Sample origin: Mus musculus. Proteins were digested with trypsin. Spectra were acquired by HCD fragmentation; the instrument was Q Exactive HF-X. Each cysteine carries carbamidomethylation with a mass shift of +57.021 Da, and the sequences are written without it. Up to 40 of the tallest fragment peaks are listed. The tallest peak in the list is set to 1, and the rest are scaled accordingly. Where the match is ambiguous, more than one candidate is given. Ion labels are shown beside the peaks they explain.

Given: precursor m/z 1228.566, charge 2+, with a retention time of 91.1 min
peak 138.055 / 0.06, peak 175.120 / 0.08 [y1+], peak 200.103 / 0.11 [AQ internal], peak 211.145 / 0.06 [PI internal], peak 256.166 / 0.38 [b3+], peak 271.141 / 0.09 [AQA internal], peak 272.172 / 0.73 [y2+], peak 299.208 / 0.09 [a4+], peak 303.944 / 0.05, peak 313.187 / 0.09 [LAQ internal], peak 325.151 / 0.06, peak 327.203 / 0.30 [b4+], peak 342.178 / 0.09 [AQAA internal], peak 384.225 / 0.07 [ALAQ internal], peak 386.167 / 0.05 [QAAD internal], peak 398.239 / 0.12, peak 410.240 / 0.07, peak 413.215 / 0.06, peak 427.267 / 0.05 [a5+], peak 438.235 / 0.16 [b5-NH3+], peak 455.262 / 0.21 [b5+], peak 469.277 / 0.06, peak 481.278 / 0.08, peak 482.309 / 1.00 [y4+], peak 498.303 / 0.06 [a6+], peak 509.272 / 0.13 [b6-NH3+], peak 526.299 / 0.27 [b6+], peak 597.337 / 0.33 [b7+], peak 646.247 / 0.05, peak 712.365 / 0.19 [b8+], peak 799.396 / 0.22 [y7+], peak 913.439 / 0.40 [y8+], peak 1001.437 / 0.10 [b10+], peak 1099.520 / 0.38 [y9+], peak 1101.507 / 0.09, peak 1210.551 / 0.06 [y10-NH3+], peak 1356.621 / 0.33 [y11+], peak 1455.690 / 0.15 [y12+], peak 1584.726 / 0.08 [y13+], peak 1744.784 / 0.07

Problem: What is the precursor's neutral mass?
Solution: The value is 2455.117 Da, the product of (m/z − 1.00728) and 2.

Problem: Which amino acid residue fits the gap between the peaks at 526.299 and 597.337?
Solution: The residue matching the gap of 71.038 is alanine (A), residue mass 71.037.

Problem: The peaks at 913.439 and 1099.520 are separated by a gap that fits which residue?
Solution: The spacing of 186.081 matches tryptophan (W), whose residue mass is 186.079.

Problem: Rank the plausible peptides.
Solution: AALAQAADCEVEQWNSDDPIPR
Est. probability: 99%

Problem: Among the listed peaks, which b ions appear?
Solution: b3, b4, b5, b6, b7, b8 and b10.